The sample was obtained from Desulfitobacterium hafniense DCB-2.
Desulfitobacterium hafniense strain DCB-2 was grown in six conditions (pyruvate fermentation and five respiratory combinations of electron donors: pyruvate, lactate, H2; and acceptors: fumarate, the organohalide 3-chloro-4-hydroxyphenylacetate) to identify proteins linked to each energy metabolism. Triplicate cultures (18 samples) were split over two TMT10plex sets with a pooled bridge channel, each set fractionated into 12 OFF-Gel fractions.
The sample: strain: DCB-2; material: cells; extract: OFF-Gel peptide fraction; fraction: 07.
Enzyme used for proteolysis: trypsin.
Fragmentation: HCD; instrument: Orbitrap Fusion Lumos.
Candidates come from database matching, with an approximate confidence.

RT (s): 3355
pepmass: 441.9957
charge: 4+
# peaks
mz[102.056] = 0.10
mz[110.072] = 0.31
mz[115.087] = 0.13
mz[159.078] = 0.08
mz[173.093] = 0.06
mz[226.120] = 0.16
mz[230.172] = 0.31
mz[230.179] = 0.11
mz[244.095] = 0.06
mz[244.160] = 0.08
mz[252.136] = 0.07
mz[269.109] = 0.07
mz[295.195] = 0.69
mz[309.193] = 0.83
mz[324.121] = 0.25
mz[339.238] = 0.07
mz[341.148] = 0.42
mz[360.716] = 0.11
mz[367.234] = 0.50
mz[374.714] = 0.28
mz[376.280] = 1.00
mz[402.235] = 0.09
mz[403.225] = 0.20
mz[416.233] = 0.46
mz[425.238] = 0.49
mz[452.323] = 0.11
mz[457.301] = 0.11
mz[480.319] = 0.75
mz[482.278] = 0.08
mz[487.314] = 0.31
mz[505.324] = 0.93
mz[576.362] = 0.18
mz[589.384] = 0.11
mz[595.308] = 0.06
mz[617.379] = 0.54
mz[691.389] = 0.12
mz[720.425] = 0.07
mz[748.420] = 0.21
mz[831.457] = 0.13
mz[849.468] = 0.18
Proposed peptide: [+229.1629]-HIHMTPQDAEK[+229.1629]
Conf.: near certain, 99%
Next best: none
PTMs: a TMT 6/10/11-plex tag on the N-terminus and a TMT 6/10/11-plex tag on K11 | Formula: C71[13C]8H127N19[15N]2O22S | Share of listed intensity explained: 82% | Cleavages seen: 9 of 10 | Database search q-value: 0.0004 | Protein's organism: Desulfitobacterium hafniense | Stretches of unproven order: P6-Q7
Assigned peaks:
mz,ion
102.056,imm. E
110.072,imm. H
226.120,int(PQ)
230.172,intact tag
244.095,int(QD)
244.160,y2-H2O²⁺
269.109,int(HM)
309.193,b3²⁺
339.238,a1
341.148,int(PQD)
367.234,b1
374.714,b4²⁺
376.280,y1
416.233,b5-H2O²⁺
425.238,b5²⁺
452.323,a2
480.319,b2
487.314,y2-H2O
505.324,y2
576.362,y3
589.384,a3
595.308,b8²⁺
617.379,b3
691.389,y4
720.425,a4
748.420,b4
831.457,b5-H2O
849.468,b5